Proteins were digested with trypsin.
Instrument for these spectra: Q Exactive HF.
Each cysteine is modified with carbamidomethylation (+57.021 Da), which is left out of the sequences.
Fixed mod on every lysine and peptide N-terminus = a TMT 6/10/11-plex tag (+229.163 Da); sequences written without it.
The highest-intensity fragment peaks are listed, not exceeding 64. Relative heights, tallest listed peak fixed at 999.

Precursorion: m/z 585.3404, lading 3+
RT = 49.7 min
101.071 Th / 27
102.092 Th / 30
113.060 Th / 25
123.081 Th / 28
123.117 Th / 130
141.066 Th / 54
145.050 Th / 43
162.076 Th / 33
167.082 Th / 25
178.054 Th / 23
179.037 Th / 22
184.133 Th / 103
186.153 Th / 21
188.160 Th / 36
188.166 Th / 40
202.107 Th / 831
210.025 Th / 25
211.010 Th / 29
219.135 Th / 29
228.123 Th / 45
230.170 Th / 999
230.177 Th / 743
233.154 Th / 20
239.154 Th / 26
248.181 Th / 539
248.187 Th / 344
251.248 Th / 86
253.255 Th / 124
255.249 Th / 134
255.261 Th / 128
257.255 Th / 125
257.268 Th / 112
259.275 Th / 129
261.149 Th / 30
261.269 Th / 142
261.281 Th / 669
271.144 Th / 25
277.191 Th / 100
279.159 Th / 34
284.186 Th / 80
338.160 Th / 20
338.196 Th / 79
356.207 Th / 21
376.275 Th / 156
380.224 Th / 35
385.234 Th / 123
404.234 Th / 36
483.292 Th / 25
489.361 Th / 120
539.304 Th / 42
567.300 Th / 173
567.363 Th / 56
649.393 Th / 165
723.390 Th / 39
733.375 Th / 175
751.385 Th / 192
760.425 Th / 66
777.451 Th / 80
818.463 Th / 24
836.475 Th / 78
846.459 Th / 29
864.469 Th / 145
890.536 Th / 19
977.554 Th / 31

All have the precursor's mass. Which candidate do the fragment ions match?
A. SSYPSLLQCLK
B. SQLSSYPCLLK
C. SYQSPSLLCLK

(A)
Matches (b and y ions) = 10 for A, 2 for B and 3 for C.

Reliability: 0.99
Identified fragments: 376.28: y1+ +K; 489.36: y2+ +L; 649.39: y3+ +C; 777.45: y4+ +Q; 890.54: y5+ +L; 404.23: b2+ +SS; 567.30: b3+ +Y; 751.39: b5+ +PS; 864.47: b6+ +L; 977.55: b7+ +L; 760.43: y4-NH3+; 733.38: b5-H2O+; 846.46: b6-H2O+; 539.30: a3+; 723.39: a5+; 836.48: a6+; 101.07: imm Q; 230.17: intact tag